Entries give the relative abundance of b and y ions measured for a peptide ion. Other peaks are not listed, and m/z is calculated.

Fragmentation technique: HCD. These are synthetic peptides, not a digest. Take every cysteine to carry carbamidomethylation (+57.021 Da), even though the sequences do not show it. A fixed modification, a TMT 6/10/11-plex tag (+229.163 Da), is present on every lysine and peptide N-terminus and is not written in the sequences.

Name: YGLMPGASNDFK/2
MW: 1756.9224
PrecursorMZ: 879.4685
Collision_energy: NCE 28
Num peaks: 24
376.276 16 y1
393.234 21 b1
450.255 16 b2
523.344 71 y2
532.782 10 y8^2+
563.339 58 b3
598.303 4 y9^2+
638.371 5 y3
694.380 100 b4
752.414 5 y4
791.432 2 b5
839.446 10 y5
848.454 4 b6
910.483 4 y6
919.491 6 b7
967.505 5 y7
1006.523 2 b8
1064.557 76 y8
1120.566 2 b9
1195.598 13 y9
1235.593 19 b10
1308.682 2 y10
1365.703 8 y11
1382.661 2 b11

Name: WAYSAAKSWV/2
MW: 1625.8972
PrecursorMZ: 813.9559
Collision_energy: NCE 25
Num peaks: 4
416.250 50 b1
618.861 50 b7^2+
662.377 50 b8^2+
755.416 100 b9^2+

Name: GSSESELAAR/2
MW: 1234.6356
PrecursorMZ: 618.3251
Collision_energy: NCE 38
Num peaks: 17
175.119 86 y1
246.156 8 y2
287.192 10 b1
317.193 6 y3
374.224 7 b2
430.277 41 y4
461.256 4 b3
590.298 23 b4
646.352 23 y6
677.330 15 b5
775.394 3 y7
806.373 100 b6
862.427 8 y8
919.457 34 b7
949.458 9 y9
990.494 33 b8
1061.531 19 b9

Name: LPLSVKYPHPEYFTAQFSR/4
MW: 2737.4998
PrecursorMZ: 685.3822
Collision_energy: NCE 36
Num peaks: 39
175.119 26 y1
262.151 4 y2
343.254 65 b1
409.219 7 y3
440.307 2 b2
498.646 22 b9^3+
510.251 2 y8^2+
530.997 3 b10^3+
537.278 10 y4
548.878 86 b6^2+
553.391 9 b3
574.011 33 b11^3+
608.315 23 y5
623.299 25 y10^2+
628.366 12 b12^3+
630.410 100 b7^2+
677.389 6 b13^3+
678.936 8 b8^2+
691.828 2 y11^2+
700.369 1 y15^3+
709.363 46 y6
711.071 1 b14^3+
734.750 2 b15^3+
739.492 4 b5
747.466 94 b9^2+
777.436 2 b16^3+
799.425 18 y18^3+
855.470 4 b18^3+
856.431 52 y7
860.514 3 b11^2+
1000.515 2 y14^2+
1019.495 77 y8
1093.565 2 y16^2+
1096.749 2 b6
1148.537 30 y9
1245.590 56 y10
1259.813 2 b7
1382.649 4 y11
1479.702 4 y12

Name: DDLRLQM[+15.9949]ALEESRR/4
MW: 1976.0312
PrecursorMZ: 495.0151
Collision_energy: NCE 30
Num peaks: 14
175.119 6 y1
209.630 25 y3^2+
274.151 10 y4^2+
345.197 4 b1
365.208 2 b4^2+
430.733 2 y7^2+
460.224 100 b2
485.780 6 b6^2+
506.612 92 y12^3+
559.297 2 b7^2+
594.816 6 b8^2+
624.822 2 y10^2+
715.879 2 b10^2+
780.400 4 b11^2+

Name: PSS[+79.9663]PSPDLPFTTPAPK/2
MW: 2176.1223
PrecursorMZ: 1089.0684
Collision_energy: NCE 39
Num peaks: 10
376.276 40 y1
414.255 8 b2
473.328 100 y2
544.366 9 y3
641.418 37 y4
742.466 7 y5
843.514 3 y6
977.418 4 b7
1087.635 8 y8
1090.502 3 b8

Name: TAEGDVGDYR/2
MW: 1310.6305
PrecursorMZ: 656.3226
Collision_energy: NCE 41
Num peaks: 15
175.119 19 y1
331.218 10 b1
338.182 100 y2
402.255 7 b2
510.231 1 y4
531.298 8 b3
588.319 4 b4
609.299 18 y5
703.346 33 b5
781.348 4 y7
802.414 3 b6
859.436 3 b7
910.390 1 y8
974.463 14 b8
981.427 3 y9